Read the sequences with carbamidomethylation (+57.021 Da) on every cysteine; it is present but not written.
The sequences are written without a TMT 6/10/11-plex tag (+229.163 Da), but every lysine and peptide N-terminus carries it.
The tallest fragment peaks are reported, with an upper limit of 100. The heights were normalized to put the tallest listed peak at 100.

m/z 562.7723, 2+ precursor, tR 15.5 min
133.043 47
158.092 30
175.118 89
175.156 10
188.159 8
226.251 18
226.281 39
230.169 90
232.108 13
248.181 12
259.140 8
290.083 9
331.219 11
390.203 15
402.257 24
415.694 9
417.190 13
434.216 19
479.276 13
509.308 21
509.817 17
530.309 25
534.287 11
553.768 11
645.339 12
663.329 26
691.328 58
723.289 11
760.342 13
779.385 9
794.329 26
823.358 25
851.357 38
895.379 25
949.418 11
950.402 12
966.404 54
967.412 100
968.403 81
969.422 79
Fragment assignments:
mz,ion
175.118,y1 +R
434.216,y3 +CV
723.289,y5 +CE
794.329,y6 +A
331.219,b1 +T
402.257,b2 +A
691.328,b4 +CE
851.357,b5 +C
158.092,y1-17
417.190,y3-17
534.287,a3
663.329,a4
823.358,a5
553.768,prec-18^2
133.043,C(cam) immonium
230.169,tag ion
Suggested sequence: TACECVR
Confidence: 95%
PTMs: only the fixed ones
Molecular formula: C41[13C]4H78N13[15N]O15S2
Calculated mass: 1123.5317 Da
Bonds covered: 5 of 6
Precursor neutral mass: 1123.530 Da

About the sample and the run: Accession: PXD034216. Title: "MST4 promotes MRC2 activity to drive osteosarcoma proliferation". In terms of species, the sample is from Homo sapiens. The sample: strain: SaOS-2; material: osteosarcoma cells; tmt mix: MST4 overexpression and empty vector control, three replicates each. Proteolysis: trypsin. The spectra come from Orbitrap Fusion, and fragmentation was by HCD.